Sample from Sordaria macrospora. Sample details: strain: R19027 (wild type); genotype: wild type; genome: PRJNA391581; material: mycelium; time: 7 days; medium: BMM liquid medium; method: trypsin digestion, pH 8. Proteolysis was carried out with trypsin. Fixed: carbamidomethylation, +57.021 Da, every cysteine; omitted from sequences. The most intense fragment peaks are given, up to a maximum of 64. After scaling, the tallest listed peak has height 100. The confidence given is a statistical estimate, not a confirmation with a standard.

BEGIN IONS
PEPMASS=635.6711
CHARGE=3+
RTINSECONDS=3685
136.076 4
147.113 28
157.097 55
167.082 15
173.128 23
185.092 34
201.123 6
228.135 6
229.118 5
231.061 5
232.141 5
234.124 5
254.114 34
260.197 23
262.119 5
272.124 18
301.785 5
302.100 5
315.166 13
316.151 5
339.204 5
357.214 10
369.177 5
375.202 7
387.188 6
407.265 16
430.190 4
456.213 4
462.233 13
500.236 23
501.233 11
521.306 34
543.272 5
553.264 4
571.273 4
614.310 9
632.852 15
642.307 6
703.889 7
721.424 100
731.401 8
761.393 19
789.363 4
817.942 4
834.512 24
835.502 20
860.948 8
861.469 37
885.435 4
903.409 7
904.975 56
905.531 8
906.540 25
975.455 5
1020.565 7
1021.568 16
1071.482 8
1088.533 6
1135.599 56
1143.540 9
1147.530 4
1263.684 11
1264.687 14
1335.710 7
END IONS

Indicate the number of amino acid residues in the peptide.
Its length is 18 residues.

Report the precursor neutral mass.
Computed: 1903.991 Da. Method: (m/z − 1.00728) × 3.

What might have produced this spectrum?
PSSIDAAKDDAISINFLK [99%]

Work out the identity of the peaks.
y6 721.42; y10 1135.60; a2 157.10; b3-H2O 254.11; b2 185.09; y4 521.31; y1 147.11; y7 834.51; int. SI-CO 173.13; y2 260.20; b5 500.24; b3 272.12; y3 407.27; b2-H2O 167.08; y11 M+1 1264.69; int. SINF 462.23; int. AKD 315.17; y11 1263.68; a7 614.31; y8 905.53; y16^2+ 860.95; b11 1071.48; y9 1020.57; int. INF 375.20; int. SIDA 387.19; int. IN 228.14; b7 642.31; int. SI 201.12; int. SID 316.15; int. ID 229.12; int. DDA 302.10; int. NF 262.12; int. DD 231.06; int. NF-CO 234.12; b9 885.44; b6-H2O 553.26; b6 571.27; int. AKDD 430.19

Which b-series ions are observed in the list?
b2, b3, b5, b6, b7, b9 and b11.

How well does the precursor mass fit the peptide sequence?
Expected m/z 635.6703; deviation +1.2 ppm.